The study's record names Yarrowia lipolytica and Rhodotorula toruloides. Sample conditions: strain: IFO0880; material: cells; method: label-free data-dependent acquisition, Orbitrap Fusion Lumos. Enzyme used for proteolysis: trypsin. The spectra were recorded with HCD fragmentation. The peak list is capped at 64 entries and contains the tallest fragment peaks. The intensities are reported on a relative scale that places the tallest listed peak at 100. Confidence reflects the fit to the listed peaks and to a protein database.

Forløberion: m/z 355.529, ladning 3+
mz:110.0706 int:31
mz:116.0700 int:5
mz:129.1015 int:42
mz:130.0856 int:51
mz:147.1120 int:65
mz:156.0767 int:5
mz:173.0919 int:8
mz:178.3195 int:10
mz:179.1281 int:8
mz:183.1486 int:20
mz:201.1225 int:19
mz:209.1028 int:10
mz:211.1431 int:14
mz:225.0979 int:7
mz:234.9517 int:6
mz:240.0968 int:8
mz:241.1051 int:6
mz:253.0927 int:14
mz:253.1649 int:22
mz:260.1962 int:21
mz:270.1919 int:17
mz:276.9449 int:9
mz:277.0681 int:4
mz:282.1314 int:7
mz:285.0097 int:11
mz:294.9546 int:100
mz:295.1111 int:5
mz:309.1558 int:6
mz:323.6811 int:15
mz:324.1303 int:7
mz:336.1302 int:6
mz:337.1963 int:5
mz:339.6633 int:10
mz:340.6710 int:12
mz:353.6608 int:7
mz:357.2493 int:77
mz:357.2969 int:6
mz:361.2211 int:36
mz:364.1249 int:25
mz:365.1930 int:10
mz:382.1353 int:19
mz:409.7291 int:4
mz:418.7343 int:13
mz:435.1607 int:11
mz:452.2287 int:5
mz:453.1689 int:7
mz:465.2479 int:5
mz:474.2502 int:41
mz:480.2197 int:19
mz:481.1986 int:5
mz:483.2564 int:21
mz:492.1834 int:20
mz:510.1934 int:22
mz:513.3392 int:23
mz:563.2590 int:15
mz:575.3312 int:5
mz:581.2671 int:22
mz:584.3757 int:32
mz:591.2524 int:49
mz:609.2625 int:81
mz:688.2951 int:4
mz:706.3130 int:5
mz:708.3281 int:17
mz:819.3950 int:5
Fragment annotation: 147.1120 -> y1+ +K, 260.1962 -> y2+ +L, 357.2493 -> y3+ +P, 179.1281 -> y3++, 513.3392 -> y5+ +GV, 584.3757 -> y6+ +A, 361.2211 -> y7++ +H, 418.7343 -> y8++ +D, 483.2564 -> y9++ +E, 481.1986 -> b4+, 241.1051 -> b4++, 609.2625 -> b6+ +AG, 708.3281 -> b7+ +V, 129.1015 -> y1-H2O+, 130.0856 -> y1-NH3+, 409.7291 -> y8-H2O++, 474.2502 -> y9-H2O++, 591.2524 -> b6-H2O+, 201.1225 -> a2+, 581.2671 -> a6+, 183.1486 -> PL-CO internal, 209.1028 -> HA internal, 211.1431 -> PL internal, 225.0979 -> DH-CO internal, 253.0927 -> DH internal, 324.1303 -> DHA internal, 364.1249 -> EDH-H2O internal, 365.1930 -> HAGV internal, 382.1353 -> EDH internal, 453.1689 -> EDHA internal, 110.0706 -> immonium H
Best hit: VEDHAGVPLK - 0.99
Modified residues: none; Formula: C47H77N13O15; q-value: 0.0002; Observed mass: 1063.565 Da; Stretches of unproven order: none